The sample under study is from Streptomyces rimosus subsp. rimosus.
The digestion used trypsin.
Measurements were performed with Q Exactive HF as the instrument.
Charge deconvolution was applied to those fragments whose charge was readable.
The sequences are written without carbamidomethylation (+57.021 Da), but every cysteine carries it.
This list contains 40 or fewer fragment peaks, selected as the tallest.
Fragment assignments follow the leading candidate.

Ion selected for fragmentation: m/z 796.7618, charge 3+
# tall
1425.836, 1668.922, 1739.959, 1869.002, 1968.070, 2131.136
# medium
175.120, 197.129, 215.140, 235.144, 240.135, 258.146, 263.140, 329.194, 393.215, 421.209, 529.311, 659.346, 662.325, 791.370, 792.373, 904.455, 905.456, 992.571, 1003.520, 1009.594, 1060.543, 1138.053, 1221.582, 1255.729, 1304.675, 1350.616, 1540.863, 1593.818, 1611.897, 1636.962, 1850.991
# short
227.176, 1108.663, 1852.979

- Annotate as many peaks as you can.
  y1 = 175.120, VP internal = 197.129, VY-CO internal = 235.144, b3-H2O = 240.135, b3 = 258.146, VY internal = 263.140, a4 = 393.215, b4 = 421.209, y5 = 529.311, y10-NH3 = 992.571, y10 = 1009.594, y11 = 1108.663, y12 = 1255.729, y14 = 1425.836, y15 = 1540.863, y16 = 1611.897, y17 = 1668.922, y18 = 1739.959, y19-H2O = 1850.991, y19 = 1869.002, y20 = 1968.070, y21 = 2131.136

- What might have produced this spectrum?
  ASVYVEAGADGIFVPGAVRPGTVR, confident, 99%

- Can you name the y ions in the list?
  y1, y5, y10, y11, y12, y14, y15, y16, y17, y18, y19, y20 and y21.

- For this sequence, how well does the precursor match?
  The m/z calculates to 796.7605, so the error is +1.6 ppm.

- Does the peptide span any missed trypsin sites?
  No, none.